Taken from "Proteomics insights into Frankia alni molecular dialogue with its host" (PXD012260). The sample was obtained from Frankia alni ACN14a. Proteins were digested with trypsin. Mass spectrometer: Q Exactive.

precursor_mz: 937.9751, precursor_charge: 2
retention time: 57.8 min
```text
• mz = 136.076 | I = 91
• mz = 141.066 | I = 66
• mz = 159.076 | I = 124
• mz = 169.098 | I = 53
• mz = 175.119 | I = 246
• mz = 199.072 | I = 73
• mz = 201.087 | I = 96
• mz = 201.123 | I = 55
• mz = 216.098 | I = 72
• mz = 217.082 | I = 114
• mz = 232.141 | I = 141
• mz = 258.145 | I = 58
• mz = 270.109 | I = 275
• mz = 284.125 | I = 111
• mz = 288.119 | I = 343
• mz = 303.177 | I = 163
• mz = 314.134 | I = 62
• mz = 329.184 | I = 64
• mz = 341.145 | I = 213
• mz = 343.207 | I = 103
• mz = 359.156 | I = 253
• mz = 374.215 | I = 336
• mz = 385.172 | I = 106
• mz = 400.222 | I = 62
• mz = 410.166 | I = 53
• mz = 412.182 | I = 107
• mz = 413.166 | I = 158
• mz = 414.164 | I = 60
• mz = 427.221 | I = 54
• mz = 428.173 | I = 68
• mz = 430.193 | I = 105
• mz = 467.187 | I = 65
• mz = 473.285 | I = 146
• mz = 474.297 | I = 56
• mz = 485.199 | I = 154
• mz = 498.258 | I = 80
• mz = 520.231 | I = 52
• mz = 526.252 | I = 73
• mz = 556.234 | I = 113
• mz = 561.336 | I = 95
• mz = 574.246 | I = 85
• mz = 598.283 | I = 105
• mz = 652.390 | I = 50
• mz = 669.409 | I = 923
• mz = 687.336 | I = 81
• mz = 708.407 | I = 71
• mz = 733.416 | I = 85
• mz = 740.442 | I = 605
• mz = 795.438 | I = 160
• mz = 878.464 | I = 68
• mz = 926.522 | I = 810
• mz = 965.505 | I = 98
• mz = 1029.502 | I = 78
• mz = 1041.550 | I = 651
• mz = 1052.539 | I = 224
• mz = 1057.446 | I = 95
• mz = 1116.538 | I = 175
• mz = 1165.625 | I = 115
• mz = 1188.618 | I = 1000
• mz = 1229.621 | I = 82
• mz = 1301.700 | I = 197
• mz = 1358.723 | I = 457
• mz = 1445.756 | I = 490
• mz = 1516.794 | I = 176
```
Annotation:
175.119 y1 +R
232.141 y2 +G
303.177 y3 +A
374.215 y4 +A
473.285 y5 +V
669.409 y7 +PV
740.442 y8 +A
926.522 y9 +W
1041.550 y10 +D
1188.618 y11 +F
1301.700 y12 +L
1358.723 y13 +G
1445.756 y14 +S
1516.794 y15 +A
159.076 b2 +AS
288.119 b3 +E
359.156 b4 +A
430.193 b5 +A
574.246 b7 +SG
687.336 b8 +L
141.066 b2-H2O
270.109 b3-H2O
341.145 b4-H2O
412.182 b5-H2O
556.234 b7-H2O
169.098 AP internal
199.072 SE-H2O internal
201.087 EA internal
216.098 ASG internal
217.082 SE internal
258.145 SGL internal
329.184 ASGL internal
Candidate: ASEAASGLFDWAPVVAAGR
Match probability: 0.99
PTMs: none
Formula: C84H127N23O26
Error: +1.8 ppm
Intensity explained: 74%
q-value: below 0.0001
Organism: Frankia alni